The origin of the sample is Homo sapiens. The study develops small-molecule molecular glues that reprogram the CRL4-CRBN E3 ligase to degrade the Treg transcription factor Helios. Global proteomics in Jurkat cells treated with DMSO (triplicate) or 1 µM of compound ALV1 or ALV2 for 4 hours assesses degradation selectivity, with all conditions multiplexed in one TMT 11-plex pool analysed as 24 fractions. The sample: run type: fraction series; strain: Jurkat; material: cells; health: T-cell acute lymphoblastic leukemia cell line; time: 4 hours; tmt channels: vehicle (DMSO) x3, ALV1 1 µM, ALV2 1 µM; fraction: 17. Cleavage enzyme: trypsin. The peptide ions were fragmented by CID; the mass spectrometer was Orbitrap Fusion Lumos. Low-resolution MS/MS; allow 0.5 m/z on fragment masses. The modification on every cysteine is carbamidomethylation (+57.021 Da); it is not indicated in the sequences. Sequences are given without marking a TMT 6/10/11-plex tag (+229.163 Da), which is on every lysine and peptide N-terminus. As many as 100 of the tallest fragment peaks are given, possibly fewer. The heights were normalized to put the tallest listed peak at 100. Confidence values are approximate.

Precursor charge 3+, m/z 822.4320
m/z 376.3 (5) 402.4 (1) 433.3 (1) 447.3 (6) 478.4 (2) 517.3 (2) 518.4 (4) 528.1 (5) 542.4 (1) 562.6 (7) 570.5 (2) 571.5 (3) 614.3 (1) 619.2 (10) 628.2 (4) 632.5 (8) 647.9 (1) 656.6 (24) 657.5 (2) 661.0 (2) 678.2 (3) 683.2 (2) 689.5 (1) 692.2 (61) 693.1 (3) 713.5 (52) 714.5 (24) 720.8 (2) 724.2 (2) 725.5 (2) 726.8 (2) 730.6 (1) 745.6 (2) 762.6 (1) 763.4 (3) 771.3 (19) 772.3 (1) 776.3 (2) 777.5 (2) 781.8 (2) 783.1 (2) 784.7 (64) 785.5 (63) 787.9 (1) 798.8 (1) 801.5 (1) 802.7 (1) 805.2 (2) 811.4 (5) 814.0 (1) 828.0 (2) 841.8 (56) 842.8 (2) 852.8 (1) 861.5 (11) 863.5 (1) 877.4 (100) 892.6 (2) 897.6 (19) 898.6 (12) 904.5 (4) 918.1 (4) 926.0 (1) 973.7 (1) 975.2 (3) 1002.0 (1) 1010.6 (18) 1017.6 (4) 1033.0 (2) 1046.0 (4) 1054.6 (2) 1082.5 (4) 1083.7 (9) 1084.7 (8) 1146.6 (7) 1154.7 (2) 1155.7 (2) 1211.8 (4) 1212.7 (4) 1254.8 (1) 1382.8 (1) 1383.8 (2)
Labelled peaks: y6 713.5; y7 784.7; y8 897.6; y9 1083.7; y11 1211.8; b7 1054.6; b7^2+ 528.1; b8^2+ 571.5; b9^2+ 628.2; b10^2+ 656.6; b11^2+ 692.2; b13^2+ 841.8; b14^2+ 877.4; b16^2+ 975.2; b9-H2O^2+ 619.2; y6 M+1 714.5; y8 M+1 898.6; y9 M+1 1084.7
Sequence: AWHSEDVSLGAWLAPVDVQR [very high]
Modifications: only the fixed ones
Theoretical neutral mass: 2464.2702 Da
Precursor mass error: +1.6 ppm
Backbone bonds with an ion: 9 of 19
Protein's organism: Homo sapiens
Neutral mass: 2464.274 Da